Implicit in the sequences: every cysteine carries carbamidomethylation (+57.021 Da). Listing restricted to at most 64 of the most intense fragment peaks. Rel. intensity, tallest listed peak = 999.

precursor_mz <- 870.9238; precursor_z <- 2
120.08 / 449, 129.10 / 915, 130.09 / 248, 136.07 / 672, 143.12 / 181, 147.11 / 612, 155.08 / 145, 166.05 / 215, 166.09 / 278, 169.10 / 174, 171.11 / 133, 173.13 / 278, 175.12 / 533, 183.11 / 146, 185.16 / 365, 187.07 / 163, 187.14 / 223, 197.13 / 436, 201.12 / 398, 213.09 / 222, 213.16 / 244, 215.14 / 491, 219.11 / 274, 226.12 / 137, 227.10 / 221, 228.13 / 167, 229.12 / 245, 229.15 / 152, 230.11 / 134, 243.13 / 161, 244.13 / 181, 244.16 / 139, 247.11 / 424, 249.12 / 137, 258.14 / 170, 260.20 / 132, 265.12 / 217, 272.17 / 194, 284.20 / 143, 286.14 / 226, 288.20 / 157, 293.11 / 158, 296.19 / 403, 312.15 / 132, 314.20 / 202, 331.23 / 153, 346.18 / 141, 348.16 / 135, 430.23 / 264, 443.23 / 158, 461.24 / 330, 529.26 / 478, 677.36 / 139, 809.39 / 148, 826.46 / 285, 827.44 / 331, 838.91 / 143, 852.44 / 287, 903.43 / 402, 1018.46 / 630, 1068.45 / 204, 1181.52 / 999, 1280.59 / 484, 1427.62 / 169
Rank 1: LTVM[Oxidation]VYN[Deamidated]GEQ[Deamidated]QEAIK
Chance of being right: 50%
Also possible: LTVM[Oxidation]VYN[Deamidated]GEQQ[Deamidated]EAIK, probability 45%
Matched peaks (best match):
120.08 / 449 <none>, 129.10 / 915 <y1-H2O+>, 130.09 / 248 <y1-NH3+>, 136.07 / 672 <immonium Y>, 143.12 / 181 <none>, 147.11 / 612 <y1+>, 155.08 / 145 <none>, 166.05 / 215 <none>, 166.09 / 278 <none>, 169.10 / 174 <none>, 171.11 / 133 <none>, 173.13 / 278 <none>, 175.12 / 533 <none>, 183.11 / 146 <none>, 185.16 / 365 <none>, 187.07 / 163 <none>, 187.14 / 223 <a2+>, 197.13 / 436 <b2-H2O+>, 201.12 / 398 <none>, 213.09 / 222 <none>, 213.16 / 244 <none>, 215.14 / 491 <b2+>, 219.11 / 274 <none>, 226.12 / 137 <none>, 227.10 / 221 <none>, 228.13 / 167 <none>, 229.12 / 245 <none>, 229.15 / 152 <none>, 230.11 / 134 <none>, 243.13 / 161 <none>, 244.13 / 181 <none>, 244.16 / 139 <none>, 247.11 / 424 <none>, 249.12 / 137 <none>, 258.14 / 170 <none>, 260.20 / 132 <y2+>, 265.12 / 217 <none>, 272.17 / 194 <none>, 284.20 / 143 <none>, 286.14 / 226 <none>, 288.20 / 157 <none>, 293.11 / 158 <none>, 296.19 / 403 <b3-H2O+>, 312.15 / 132 <none>, 314.20 / 202 <b3+>, 331.23 / 153 <y3+>, 346.18 / 141 <VM[Oxidation]V internal>, 348.16 / 135 <TVM[Oxidation] internal>, 430.23 / 264 <none>, 443.23 / 158 <b4-H2O+>, 461.24 / 330 <b4+>, 529.26 / 478 <none>, 677.36 / 139 <none>, 809.39 / 148 <none>, 826.46 / 285 <none>, 827.44 / 331 <none>, 838.91 / 143 <precursor-CH4SO++>, 852.44 / 287 <none>, 903.43 / 402 <y8+>, 1018.46 / 630 <y9+>, 1068.45 / 204 <none>, 1181.52 / 999 <y10+>, 1280.59 / 484 <y11+>, 1427.62 / 169 <y12+>

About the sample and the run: The protease used was trypsin. Acquired on Q Exactive Plus with HCD.